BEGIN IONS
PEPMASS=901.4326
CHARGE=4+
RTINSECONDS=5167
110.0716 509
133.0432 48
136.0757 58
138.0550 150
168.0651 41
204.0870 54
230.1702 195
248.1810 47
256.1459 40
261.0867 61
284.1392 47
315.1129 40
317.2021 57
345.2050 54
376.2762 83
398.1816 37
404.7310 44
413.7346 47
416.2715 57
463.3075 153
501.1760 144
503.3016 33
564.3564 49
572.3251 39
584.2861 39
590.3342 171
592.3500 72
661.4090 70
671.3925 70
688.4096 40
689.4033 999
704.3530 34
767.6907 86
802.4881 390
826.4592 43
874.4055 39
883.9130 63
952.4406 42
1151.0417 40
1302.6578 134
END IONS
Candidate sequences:
  (tmt)-SVSSVLPGC(cam)ADPWNHGDTFSC(cam)TATHPESK(tmt) - 99%
Molecular formula: C149[13C]8H238N40[15N]2O51S2 | Monoisotopic mass: 3601.6972 Da | Mass error: +1.1 ppm | Cleavages seen: 14 of 28 | Peptide ends: one end was not made by the enzyme
Ion assignments:
y1	376.2762
y2	463.3075
y3	592.3500
y4++	345.2050
y5	826.4592
y5++	413.7346
y14++	883.9130
y15++	952.4406
y18+++	767.6907
b1	317.2021
b2	416.2715
b3	503.3016
b4	590.3342
b5	689.4033
b6	802.4881
b11	1302.6578
y5-H2O++	404.7310
b4-H2O	572.3251
b5-H2O	671.3925
a5	661.4090
PW-CO internal	256.1459
PW internal	284.1392
PGC(cam) internal	315.1129
PWN internal	398.1816
PGC(cam)AD internal	501.1760
immonium H	110.0716
immonium C(cam)	133.0432
whole tag	230.1702

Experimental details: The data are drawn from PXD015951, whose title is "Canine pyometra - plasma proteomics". Taxon: Canis lupus familiaris. The sample: material: blood plasma. Proteins were cut into peptides with trypsin. The experiment used Q Exactive Plus as its mass spectrometer.